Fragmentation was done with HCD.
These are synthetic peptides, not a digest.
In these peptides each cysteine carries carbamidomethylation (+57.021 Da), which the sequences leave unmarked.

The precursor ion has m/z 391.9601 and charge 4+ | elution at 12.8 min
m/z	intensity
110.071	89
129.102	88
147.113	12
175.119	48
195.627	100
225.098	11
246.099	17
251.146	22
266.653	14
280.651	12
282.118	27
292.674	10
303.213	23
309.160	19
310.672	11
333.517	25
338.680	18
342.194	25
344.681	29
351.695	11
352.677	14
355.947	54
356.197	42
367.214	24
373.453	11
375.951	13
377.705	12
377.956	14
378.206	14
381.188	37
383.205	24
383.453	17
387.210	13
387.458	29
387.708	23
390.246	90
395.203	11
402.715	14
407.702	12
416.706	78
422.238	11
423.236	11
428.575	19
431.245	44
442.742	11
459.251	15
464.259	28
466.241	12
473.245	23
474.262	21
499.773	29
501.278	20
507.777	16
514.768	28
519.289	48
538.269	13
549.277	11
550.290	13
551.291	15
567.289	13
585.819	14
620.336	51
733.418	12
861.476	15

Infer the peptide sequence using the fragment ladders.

Neutral mass 1563.811 Da (precursor m/z 391.9601, 4+).

The y series is read from the C-terminus and starts from water plus a proton (19.018):
y1 175.119: +156.101 = R
y2 303.213: +128.094 = K
y3 390.246: +87.033 = S
y4 519.289: +129.043 = E
y5 620.336: +101.047 = T
y6 733.418: +113.082 = L/I
y(n) 861.476: +128.058 = a gap, perhaps Q, or A + G
MH+ exceeds the last y ion by 703.34, corresponding to a stretch of undetermined residues

Series: b; read from: N-terminus; start: a proton (1.007):
b(n) 282.118: +281.111 = a stretch of undetermined residues
b(n) 395.203: +113.085 = L/I
b(n) 466.241: +71.038 = A
b(n) 567.289: +101.048 = T

Joining the ladders at b 567.289 and y 861.476: 137.06 = H

The steps fix <gap 281.111>LATH<gap 128.058>LTESKR, where a mass stands for residues that they leave open. L = Leu or Ile.

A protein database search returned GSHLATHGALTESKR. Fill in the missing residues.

The gap of 281.111 is GSH, calculated 281.112.
The gap of 128.058 is GA, calculated 128.059.
Calculated mass 1563.812 Da; observed 1563.811 Da.

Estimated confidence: secure
Peak annotations: 110.07: imm H | 175.12: y(1) | 195.63: y(3)^2 | 225.10: SH internal | 251.15: y(4)-H2O^2 | 282.12: b(3) | 303.21: y(2) | 310.67: y(5)^2 | 333.52: y(9)^3 | 352.68: b(7)^2 | 355.95: y(13)^4 | 356.20: y(13)^4 13C | 367.21: y(6)^2 | 377.71: y(14)^4 | 377.96: y(14)^4 13C | 378.21: y(14)^4 13C2 | 381.19: b(8)^2 | 387.46: parent-H2O^4 | 387.71: parent-NH3^4 | 390.25: y(3) | 395.20: b(4) | 407.70: b(9)-H2O^2 | 416.71: b(9)^2 | 422.24: y(8)-H2O^2 | 423.24: HLAT internal | 428.58: y(12)^3 | 431.25: y(8)^2 | 466.24: b(5) | 473.25: b(10)^2 | 474.26: y(13)^3 | 499.77: y(9)^2 | 501.28: y(4)-H2O | 514.77: b(11)-H2O^2 | 519.29: y(4) | 549.28: b(6)-H2O | 550.29: y(10)^2 | 567.29: b(6) | 585.82: y(11)^2 | 620.34: y(5) | 733.42: y(6) | 861.48: y(8)